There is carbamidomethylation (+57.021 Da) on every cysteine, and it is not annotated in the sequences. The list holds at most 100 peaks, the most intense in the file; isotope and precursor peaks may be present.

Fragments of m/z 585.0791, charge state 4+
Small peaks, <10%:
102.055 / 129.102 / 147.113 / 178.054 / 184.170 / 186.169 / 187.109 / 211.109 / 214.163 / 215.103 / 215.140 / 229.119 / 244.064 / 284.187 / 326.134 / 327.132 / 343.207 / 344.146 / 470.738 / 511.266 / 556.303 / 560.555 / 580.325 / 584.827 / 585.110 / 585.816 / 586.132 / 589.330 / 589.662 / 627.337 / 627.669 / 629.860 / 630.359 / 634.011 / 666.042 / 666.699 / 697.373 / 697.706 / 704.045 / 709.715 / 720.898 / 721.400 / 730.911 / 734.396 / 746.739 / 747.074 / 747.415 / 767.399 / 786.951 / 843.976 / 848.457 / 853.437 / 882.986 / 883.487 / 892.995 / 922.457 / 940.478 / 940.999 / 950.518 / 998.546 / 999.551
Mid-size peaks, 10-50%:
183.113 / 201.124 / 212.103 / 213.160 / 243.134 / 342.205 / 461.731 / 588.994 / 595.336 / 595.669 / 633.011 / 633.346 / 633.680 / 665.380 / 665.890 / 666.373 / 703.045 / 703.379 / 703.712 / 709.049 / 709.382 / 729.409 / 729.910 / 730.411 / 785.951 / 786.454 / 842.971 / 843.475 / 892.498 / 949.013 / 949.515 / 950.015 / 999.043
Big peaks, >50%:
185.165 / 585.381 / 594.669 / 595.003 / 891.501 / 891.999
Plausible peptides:
* VLEVDPNIQAVRTQEKEQIK (confidence 99%)
Formula: C101H173N29O34; Theoretical neutral mass: 2336.2700 Da; Error: +7.4 ppm; Explained intensity: 75%; Protein's organism: Homo sapiens; Measured neutral mass: 2336.287 Da
Interpreted peaks: [(185.17, "a2"), (595.00, "y15^3+ isotope"), (594.67, "y15^3+"), (891.50, "y15^2+"), (892.00, "y15^2+ isotope"), (729.41, "y12^2+"), (595.34, "y15^3+ 2nd isotope"), (213.16, "b2"), (729.91, "y12^2+ isotope"), (949.01, "y16^2+"), (949.52, "y16^2+ isotope"), (892.50, "y15^2+ 2nd isotope"), (633.35, "y16^3+ isotope"), (950.02, "y16^2+ 2nd isotope"), (201.12, "int(EV-CO)"), (665.38, "y11^2+"), (633.01, "y16^3+"), (709.38, "y18^3+ isotope"), (785.95, "y13^2+"), (666.37, "y17^3+ isotope"), (243.13, "int(LE)"), (786.45, "y13^2+ isotope"), (709.05, "y18^3+"), (730.41, "y12^2+ 2nd isotope"), (595.67, "y15^3+ 3rd isotope"), (843.48, "y14^2+ isotope"), (633.68, "y16^3+ 2nd isotope"), (342.21, "b3"), (999.04, "y17^2+ isotope"), (212.10, "int(PN)"), (842.97, "y14^2+"), (998.55, "y17^2+"), (215.14, "int(LE-CO)"), (211.11, "int(EV-H2O)"), (893.00, "y15^2+ 3rd isotope"), (186.17, "a2 isotope"), (326.13, "int(EVD-H2O)"), (666.04, "y17^3+"), (709.72, "y18^3+ 2nd isotope"), (999.55, "y17^2+ 2nd isotope"), (950.52, "y16^2+ 3rd isotope"), (129.10, "y1-H2O"), (747.07, "y19^3+ isotope"), (229.12, "int(EV)"), (882.99, "y15-NH3^2+"), (720.90, "y12-NH3^2+"), (102.06, "E immonium"), (786.95, "y13^2+ 2nd isotope"), (629.86, "y10^2+"), (630.36, "y10^2+ isotope"), (843.98, "y14^2+ 2nd isotope"), (767.40, "b7"), (730.91, "y12^2+ 3rd isotope"), (187.11, "int(VD-CO)"), (580.33, "y9^2+"), (214.16, "b2 isotope"), (883.49, "y15-NH3^2+ isotope"), (721.40, "y12-NH3^2+ isotope"), (746.74, "y19^3+"), (327.13, "int(DPN)"), (747.42, "y19^3+ 2nd isotope"), (556.30, "b5"), (343.21, "b3 isotope"), (147.11, "y1"), (344.15, "int(EVD)"), (634.01, "y16^3+ 3rd isotope"), (215.10, "int(VD)")]

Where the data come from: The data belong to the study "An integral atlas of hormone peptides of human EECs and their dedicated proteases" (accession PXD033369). The biological material was derived from Homo sapiens. Conditions of this sample: genotype: wild type. The peptides were not produced by a protease digestion step. Which instrument? Orbitrap Exploris 480.